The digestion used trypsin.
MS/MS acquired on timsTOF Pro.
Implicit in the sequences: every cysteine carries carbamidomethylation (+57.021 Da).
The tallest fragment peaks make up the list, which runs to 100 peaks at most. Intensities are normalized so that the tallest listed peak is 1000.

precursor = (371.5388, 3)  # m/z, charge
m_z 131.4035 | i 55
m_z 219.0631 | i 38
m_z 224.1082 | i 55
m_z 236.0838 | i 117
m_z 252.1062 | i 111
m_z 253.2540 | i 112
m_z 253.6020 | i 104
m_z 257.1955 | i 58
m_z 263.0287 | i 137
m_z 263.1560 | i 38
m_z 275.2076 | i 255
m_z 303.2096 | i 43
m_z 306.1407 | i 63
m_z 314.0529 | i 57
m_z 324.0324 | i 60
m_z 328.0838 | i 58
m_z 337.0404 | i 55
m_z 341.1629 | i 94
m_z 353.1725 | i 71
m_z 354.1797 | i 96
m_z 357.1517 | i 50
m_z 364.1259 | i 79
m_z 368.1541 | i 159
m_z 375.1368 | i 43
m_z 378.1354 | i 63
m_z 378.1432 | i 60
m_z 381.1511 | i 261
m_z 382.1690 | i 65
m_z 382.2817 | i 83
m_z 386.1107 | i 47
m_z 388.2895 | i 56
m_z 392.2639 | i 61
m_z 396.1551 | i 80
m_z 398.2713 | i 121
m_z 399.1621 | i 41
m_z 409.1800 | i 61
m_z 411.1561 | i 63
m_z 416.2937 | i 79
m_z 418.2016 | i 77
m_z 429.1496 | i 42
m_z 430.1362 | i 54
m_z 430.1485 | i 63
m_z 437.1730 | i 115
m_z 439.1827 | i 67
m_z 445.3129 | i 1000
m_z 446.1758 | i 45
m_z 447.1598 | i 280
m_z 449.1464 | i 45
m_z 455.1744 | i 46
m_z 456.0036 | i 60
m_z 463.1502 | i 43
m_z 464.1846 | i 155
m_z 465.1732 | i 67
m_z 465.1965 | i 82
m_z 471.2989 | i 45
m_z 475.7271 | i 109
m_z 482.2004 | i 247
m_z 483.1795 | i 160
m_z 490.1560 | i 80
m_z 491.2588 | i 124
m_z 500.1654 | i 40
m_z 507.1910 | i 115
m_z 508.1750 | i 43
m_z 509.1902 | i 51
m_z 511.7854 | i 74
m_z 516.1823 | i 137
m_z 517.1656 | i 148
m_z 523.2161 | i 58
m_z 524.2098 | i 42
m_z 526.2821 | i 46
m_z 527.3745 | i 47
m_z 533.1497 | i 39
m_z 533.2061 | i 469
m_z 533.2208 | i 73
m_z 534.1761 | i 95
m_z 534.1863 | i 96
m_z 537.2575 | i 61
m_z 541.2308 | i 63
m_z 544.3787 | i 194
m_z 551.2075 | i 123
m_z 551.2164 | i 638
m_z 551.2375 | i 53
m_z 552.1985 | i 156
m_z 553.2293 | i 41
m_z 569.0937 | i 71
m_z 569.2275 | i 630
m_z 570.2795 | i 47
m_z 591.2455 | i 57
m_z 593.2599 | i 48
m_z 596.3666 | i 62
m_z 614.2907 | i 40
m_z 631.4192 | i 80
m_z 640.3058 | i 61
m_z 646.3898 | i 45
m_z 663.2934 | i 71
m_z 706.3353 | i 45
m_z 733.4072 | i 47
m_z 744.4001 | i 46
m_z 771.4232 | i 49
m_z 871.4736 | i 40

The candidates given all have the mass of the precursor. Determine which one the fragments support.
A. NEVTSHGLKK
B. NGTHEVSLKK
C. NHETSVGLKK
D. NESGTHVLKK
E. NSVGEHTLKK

(C)

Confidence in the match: 0.99
Peak labels: y2+ (275.2076), y3+ (388.2895), y4+ (445.3129), y5+ (544.3787), y6+ (631.4192), b2+ (252.1062), b3+ (381.1511), b4+ (482.2004), b5+ (569.2275), y2-H2O+ (257.1955), b3-NH3+ (364.1259), b4-H2O+ (464.1846), b4-NH3+ (465.1732), b5-H2O+ (551.2164), b5-NH3+ (552.1985), int HET (368.1541)